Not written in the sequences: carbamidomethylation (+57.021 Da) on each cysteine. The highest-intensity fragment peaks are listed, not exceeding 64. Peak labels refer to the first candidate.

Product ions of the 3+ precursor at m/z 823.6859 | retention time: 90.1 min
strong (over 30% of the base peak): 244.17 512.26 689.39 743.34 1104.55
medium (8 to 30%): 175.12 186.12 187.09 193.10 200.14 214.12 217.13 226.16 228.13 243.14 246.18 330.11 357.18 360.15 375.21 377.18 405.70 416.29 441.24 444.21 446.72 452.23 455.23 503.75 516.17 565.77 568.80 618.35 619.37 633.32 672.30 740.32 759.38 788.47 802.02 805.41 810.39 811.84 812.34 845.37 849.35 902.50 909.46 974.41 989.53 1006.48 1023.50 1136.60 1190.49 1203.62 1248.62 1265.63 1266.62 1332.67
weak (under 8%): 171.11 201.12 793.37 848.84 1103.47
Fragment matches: 244.17 (y2); 375.21 (y3); 845.37 (y6); 974.41 (y7); 1103.47 (y8); 1190.49 (y9); 848.84 (y13(2+)); 360.15 (b3); 226.16 (y2-H2O); 217.13 (a2); 849.35 (y13(2+)+i)
Candidates:
  MLDEGKVPFDM(ox)SEEFCYMPK (confidence 0.90)
Mods: oxidation on M11
Formula: C108H161N23O35S4
Theoretical neutral mass: 2468.0408 Da
Intensity explained: 23%
Measured neutral mass: 2468.036 Da
Likely also present: LNHSPFNVNIEVDSNVASDAVVK, charge 3, m/z 823.42; its peaks: 228.13 (b2); 246.18 (y2); 416.29 (y4); 452.23 (b4); 618.35 (y6); 689.39 (y7); 810.39 (b7); 902.50 (y9); 909.46 (b8); 989.53 (y10); 1023.50 (b9); 1104.55 (y11); 1203.62 (y12); 1265.63 (b11); 1332.67 (y13)

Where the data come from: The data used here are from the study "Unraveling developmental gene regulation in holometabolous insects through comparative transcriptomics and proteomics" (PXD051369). Sample source (organism): Bombyx mori. Experimental condition: material: whole animal; time: pupa, day 3 post-pupation; stage: pupa. Cleaved with trypsin. Instrument: Orbitrap Exploris 480; fragmentation: HCD.